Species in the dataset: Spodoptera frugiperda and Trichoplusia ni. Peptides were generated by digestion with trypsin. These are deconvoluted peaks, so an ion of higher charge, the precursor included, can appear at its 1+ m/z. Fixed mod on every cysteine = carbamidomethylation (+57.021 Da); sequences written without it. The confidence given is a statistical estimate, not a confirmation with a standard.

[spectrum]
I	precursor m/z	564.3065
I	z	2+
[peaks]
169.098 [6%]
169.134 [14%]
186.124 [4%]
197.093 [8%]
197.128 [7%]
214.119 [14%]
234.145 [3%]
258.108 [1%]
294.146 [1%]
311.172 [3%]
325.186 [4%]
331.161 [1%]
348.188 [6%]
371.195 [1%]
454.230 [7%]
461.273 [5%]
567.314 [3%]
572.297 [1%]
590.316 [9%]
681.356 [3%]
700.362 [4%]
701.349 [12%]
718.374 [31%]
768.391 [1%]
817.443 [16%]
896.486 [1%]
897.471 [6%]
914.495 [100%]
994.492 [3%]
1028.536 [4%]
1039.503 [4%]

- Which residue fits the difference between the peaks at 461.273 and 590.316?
  Here the gap is 129.043, a match for glutamate (E) with its residue mass of 129.043.

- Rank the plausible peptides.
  {"VNPVQEINSK": "99%"}

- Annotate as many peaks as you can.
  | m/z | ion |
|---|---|
| 234.145 | y2 |
| 348.188 | y3 |
| 461.273 | y4 |
| 590.316 | y5 |
| 718.374 | y6 |
| 817.443 | y7 |
| 914.495 | y8 |
| 1028.536 | y9 |
| 214.119 | b2 |
| 311.172 | b3 |
| 331.161 | y3-NH3 |
| 700.362 | y6-H2O |
| 701.349 | y6-NH3 |
| 896.486 | y8-H2O |
| 897.471 | y8-NH3 |
| 197.093 | b2-NH3 |
| 294.146 | b3-NH3 |
| 186.124 | a2 |
| 169.134 | internal PV-CO |
| 197.128 | internal PV |
| 258.108 | internal QE |
| 325.186 | internal PVQ |
| 371.195 | internal QEI |
| 454.230 | internal PVQE |
| 567.314 | internal PVQEI |
| 681.356 | internal PVQEIN |

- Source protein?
  Drebrin-like protein B (LOC118272438, A0A9R0EF77, Spodoptera frugiperda), residues 162 to 171; the same sequence is also encoded elsewhere (other genes: 2).